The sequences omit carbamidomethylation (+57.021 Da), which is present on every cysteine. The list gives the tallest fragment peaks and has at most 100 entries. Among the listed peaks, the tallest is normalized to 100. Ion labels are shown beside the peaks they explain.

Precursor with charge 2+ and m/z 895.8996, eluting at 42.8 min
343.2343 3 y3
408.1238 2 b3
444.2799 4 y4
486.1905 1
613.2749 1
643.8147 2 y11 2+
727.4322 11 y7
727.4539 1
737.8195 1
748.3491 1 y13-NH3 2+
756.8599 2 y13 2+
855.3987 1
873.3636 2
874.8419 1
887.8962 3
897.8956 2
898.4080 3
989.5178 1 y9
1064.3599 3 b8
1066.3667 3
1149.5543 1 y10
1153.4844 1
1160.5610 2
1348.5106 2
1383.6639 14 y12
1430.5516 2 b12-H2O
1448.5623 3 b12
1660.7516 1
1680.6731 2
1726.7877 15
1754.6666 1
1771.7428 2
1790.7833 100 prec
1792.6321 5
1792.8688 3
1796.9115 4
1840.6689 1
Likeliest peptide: M(+15.99)MEPHCFDPSVTPVK, 75%; else MM(+15.99)EPHCFDPSVTPVK, 25%

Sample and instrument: Digestion protease: trypsin. Which instrument? timsTOF Pro.